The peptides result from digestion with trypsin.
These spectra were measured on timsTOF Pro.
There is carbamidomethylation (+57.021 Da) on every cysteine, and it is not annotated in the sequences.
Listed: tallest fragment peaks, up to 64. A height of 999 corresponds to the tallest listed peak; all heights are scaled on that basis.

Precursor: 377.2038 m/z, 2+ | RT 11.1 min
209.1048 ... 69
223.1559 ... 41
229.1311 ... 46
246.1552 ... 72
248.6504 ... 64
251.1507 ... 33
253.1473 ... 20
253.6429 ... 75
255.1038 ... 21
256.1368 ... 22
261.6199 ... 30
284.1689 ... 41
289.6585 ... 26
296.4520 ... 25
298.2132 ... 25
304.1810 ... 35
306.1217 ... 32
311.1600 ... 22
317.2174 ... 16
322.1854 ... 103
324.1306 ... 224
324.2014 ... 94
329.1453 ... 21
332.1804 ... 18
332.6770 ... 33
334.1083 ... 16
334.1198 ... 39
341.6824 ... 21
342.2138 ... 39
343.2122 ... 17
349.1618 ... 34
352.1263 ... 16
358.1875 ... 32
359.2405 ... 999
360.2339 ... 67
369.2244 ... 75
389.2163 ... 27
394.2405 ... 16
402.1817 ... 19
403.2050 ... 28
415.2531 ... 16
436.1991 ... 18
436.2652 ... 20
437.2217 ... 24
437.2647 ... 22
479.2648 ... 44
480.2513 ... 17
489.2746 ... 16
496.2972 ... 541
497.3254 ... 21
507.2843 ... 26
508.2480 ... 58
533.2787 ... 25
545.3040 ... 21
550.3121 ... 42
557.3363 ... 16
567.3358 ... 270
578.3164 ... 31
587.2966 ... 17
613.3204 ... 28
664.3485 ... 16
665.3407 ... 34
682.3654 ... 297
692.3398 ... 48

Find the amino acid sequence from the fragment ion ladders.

Neutral mass 752.393 Da (precursor m/z 377.2038, 2+).

The y series goes from the C-terminus, and its starting value is water plus a proton (19.018):
y2 246.1552: +227.1374 = a gap that may be A + R, or L/I + N, or Q + V (this step gives no order)
y3 359.2405: +113.0853 = L/I
y5 567.3358: +208.0953 = a gap that may be A + H (this step gives no order)
y6 682.3654: +115.0296 = D
Last y -> MH+ (whole peptide): 71.03 = A

Take a proton (1.007) as the start and read the b series from the N-terminus:
b ion 324.1306: +323.1233 = a gap that may be H + W (this step gives no order)
b ion 508.2480: +184.1174 = a gap that may be A + L/I (this step gives no order)
Spacing between the final b ion and MH+ minus water: 227.14 = a gap that may be A + R, or L/I + N, or Q + V (this step gives no order)

Across the two ladders, b 324.1306 to the complement of y 567.3358: 137.06 = H
Across the two ladders, b 324.1306 to the complement of y 359.2405: 71.04 = A

That gives ADHAL[227.1374 Da]; these steps do not settle the rest. L stands for leucine or isoleucine, which have the same mass.

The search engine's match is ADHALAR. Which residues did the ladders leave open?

- AR: calculated 227.138, observed 227.1374
Whole peptide: calculated 752.393 Da, measured 752.393.

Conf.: 95%
Interpreted peaks:
  209.1048 int HA
  229.1311 y2-NH3
  246.1552 y2
  284.1689 y5²⁺
  306.1217 b3-H2O
  322.1854 int HAL
  324.1306 b3
  332.6770 y6-H2O²⁺
  341.6824 y6²⁺
  342.2138 y3-NH3
  359.2405 y3
  508.2480 b5
  550.3121 y5-NH3
  567.3358 y5
  664.3485 y6-H2O
  665.3407 y6-NH3
  682.3654 y6